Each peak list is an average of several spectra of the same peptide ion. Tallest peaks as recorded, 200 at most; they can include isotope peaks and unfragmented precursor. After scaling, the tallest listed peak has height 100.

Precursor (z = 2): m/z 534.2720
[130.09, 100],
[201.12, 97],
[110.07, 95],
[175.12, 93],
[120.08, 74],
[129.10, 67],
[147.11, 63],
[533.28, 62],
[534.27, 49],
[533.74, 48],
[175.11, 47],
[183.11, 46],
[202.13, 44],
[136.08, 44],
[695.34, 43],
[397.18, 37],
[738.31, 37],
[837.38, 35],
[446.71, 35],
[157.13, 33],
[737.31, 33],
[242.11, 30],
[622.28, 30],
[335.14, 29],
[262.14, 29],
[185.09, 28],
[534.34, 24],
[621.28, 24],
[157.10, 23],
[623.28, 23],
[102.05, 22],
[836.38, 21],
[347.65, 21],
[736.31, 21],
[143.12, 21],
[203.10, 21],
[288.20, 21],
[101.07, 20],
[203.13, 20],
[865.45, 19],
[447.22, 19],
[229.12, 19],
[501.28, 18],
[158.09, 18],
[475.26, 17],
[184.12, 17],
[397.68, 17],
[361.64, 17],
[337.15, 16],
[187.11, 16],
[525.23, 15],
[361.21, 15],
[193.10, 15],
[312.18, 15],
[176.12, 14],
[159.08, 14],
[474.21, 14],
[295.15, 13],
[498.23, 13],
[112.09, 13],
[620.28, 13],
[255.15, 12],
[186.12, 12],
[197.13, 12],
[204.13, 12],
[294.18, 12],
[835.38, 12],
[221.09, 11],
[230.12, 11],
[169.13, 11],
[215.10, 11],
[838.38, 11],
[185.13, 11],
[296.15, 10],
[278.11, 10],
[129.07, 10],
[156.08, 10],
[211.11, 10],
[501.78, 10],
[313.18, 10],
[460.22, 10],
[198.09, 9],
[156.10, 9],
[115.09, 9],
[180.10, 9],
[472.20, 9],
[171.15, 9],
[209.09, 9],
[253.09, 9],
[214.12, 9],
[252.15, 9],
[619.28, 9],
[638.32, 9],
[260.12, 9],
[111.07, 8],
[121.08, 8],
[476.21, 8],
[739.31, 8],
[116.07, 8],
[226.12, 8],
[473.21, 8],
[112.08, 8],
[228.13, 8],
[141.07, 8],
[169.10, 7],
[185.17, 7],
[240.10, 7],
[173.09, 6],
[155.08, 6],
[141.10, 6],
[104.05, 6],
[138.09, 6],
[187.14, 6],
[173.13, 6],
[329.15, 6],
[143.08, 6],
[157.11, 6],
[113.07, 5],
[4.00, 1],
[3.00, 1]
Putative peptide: TTGIGYNVDK
Reliability: confident
Elemental formula: C46H74N12O17 | Calculated monoisotopic mass: 1066.5295 Da | Share of listed intensity explained: 27% | Bonds covered: 8 of 9 | Source protein: Putrescine-binding periplasmic protein PotF (potF, P31133)
Assigned peaks: 147.11 -> y1 | 262.14 -> y2 | 361.21 -> y3 | 475.26 -> y4 | 638.32 -> y5 | 695.34 -> y6 | 865.45 -> y8 | 203.10 -> b2 | 260.12 -> b3 | 129.10 -> y1-18 | 130.09 -> y1-17 | 621.28 -> y5-17 | 185.09 -> b2-18 | 242.11 -> b3-18 | 175.11 -> a2 | 534.27 -> p^2+ | 228.13 -> internal GIG | 329.15 -> internal NVD | 335.14 -> internal GYN | 136.08 -> Y immonium

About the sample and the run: Species: Escherichia coli. Method used for fragmentation: HCD.